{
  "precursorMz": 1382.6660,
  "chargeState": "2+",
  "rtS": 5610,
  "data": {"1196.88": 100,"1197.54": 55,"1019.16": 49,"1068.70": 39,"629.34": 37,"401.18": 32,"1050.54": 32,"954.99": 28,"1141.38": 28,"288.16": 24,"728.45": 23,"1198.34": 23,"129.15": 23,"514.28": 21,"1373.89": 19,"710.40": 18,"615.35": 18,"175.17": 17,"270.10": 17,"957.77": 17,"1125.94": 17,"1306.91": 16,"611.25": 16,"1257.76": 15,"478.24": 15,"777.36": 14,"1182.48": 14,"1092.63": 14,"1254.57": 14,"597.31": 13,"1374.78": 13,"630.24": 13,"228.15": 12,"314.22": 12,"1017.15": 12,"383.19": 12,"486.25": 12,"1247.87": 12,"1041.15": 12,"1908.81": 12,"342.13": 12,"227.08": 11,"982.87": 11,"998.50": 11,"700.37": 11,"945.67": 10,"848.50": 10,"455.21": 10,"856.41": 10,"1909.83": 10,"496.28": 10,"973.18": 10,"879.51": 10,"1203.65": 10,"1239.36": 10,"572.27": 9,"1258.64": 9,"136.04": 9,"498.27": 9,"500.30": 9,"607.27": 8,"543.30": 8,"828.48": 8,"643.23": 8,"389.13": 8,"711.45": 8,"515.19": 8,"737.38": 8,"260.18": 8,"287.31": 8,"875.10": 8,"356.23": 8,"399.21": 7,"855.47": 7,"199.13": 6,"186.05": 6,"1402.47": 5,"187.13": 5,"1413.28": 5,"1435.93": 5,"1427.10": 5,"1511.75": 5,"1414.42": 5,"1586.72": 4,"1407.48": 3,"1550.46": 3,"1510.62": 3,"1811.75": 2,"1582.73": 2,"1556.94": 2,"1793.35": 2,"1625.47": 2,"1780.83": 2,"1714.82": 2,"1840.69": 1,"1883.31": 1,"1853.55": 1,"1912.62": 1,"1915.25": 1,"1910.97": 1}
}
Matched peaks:
* 478.24 = y_4
* 607.27 = y_5
* 848.50 = y_7
* 1050.54 = y_9
* 1510.62 = y_13
* 1811.75 = y_15
* 1908.81 = y_16
* 954.99 = y_16(2+)
* 1019.16 = y_17(2+)
* 1068.70 = y_18(2+)
* 1125.94 = y_19(2+)
* 1182.48 = y_20(2+)
* 1239.36 = y_21(2+)
* 288.16 = b_3
* 401.18 = b_4
* 514.28 = b_5
* 629.34 = b_6
* 728.45 = b_7
* 856.41 = b_8
* 1254.57 = b_11
* 1714.82 = b_15
* 270.10 = b_3-H2O
* 383.19 = b_4-H2O
* 496.28 = b_5-H2O
* 611.25 = b_6-H2O
* 710.40 = b_7-H2O
* 1582.73 = b_14-NH3
* 260.18 = a_3
* 486.25 = a_5
* 700.37 = a_7
* 828.48 = a_8
* 175.17 = y_1 or b_2
* 1373.89 = precursor-H2O(2+)
* 515.19 = b_5 M+1
* 630.24 = b_6 M+1
* 711.45 = b_7-H2O M+1
* 1909.83 = y_16 M+1
Call: SSILLDVKPWDDETDMAQLETCVR (confident, 99%)
Mods: none
Mass error: +2.9 ppm
Explained intensity: 46%
Backbone bonds with an ion: 12 of 23
Organism: Mus musculus
Measured neutral mass: 2763.317 Da
Order not shown by the fragments: S1-I3, W10-D11, D12-D15, M16-A17, Q18-L19, T21-R24

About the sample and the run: Sample: Mus musculus. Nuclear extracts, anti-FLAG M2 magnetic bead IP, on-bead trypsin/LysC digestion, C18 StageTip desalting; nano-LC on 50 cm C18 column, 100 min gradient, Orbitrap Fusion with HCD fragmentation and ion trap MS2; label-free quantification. Experimental condition: strain: TX1072 female embryonic stem cell line or derived clone; material: embryonic stem cell nuclear extract; extract: anti-FLAG immunoprecipitation, on-bead digest. Digestion: trypsin. Peptides were fragmented with HCD and the spectra were recorded on Orbitrap Fusion. Low-resolution MS/MS; allow 0.5 m/z on fragment masses.